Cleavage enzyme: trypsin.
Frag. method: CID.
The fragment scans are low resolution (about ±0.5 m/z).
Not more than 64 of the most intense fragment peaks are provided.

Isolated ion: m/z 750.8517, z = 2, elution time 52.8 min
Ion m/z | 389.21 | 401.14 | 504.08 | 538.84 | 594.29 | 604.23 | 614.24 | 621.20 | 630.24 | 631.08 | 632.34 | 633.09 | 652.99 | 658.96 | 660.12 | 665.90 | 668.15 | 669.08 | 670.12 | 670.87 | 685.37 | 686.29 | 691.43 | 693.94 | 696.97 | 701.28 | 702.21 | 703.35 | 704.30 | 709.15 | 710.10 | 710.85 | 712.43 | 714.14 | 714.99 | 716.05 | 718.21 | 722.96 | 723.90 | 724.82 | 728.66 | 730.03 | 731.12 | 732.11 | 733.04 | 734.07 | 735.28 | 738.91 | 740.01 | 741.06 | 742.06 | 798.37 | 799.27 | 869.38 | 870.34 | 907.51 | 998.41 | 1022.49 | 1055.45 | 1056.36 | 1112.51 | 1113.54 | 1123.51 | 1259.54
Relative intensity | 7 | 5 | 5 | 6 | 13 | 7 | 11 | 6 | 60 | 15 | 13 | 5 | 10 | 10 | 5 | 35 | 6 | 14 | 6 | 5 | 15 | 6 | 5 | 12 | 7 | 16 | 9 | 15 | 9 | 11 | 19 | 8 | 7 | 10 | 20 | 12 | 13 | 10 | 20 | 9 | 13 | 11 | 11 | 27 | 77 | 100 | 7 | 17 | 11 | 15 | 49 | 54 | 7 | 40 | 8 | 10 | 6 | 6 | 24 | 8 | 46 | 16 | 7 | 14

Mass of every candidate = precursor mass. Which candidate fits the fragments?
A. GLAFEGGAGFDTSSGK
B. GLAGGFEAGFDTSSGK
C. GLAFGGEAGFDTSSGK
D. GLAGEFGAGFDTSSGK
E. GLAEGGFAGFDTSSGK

C, which is GLAFGGEAGFDTSSGK.

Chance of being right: 99%
Fragment assignments:
b4+: 389.21
y6+: 594.29
a7+: 604.23
b7-H2O+: 614.24
y13++: 630.24
b7+: 632.34
y14++: 665.90
b8-H2O+: 685.37
b8-H2O+ 13C: 686.29
b8+: 703.35
precursor-H2O++: 742.06
y8+: 798.37
y8+ 13C: 799.27
y9+: 869.38
y9+ 13C: 870.34
b10+: 907.51
y10+: 998.41
b11+: 1022.49
y11+: 1055.45
y11+ 13C: 1056.36
y12+: 1112.51
y12+ 13C: 1113.54
b12+: 1123.51
y13+: 1259.54